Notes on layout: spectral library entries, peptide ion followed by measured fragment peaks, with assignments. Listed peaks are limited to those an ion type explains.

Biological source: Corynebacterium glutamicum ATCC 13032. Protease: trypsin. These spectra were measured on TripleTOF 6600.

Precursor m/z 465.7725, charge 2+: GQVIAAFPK
120.079 39 imm(F)
130.089 18 y(1)-17
158.095 15 a(2)
186.085 51 b(2)
244.169 100 y(2)
284.196 15 VIA internal
391.238 22 y(3)
462.271 11 y(4)
533.301 11 y(5)
646.382 10 y(6)
Assignment confidence: confident

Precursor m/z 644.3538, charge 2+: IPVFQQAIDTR
120.081 71 imm(F)
175.120 32 y(1)
183.152 23 a(2)
211.143 9 b(2)
276.170 100 y(2)
374.165 9 y(3)-17
391.199 18 y(3)
472.255 13 PVFQ internal
558.292 11 y(5)-17
575.313 36 y(5)
685.351 17 y(6)-18
703.371 29 y(6)
813.416 5 y(7)-18
814.400 13 y(7)-17
831.425 27 y(7)
978.504 79 y(8)
1060.543 7 y(9)-17
1077.566 34 y(9)
1113.585 4 b(10)
1174.620 16 y(10)
Assignment confidence: confident

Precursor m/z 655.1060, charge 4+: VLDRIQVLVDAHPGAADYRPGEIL
110.072 100 imm(H)
132.101 6 y(1)
136.077 14 imm(Y)
185.167 23 a(2)
213.161 12 b(2)
226.120 24 PGA internal
258.110 8 AAD internal
284.126 20 PGE internal
297.157 7 PGAA internal
328.188 9 b(3)
385.221 13 LDR internal
397.210 5 PGEI internal
484.292 21 b(4)
513.279 10 DRIQ internal
528.299 9 y(5)
580.351 8 b(5)-17
597.364 7 b(5)
667.369 5 y(6)-17
684.393 6 y(6)
697.437 26 a(6)
708.407 11 b(6)-17
725.430 39 b(6)
824.503 27 b(7)
832.415 5 y(16)-17^2
847.469 63 y(7)
1151.684 29 b(10)
1161.593 27 y(11)
1222.718 5 b(11)
1258.650 46 y(12)
Assignment confidence: confident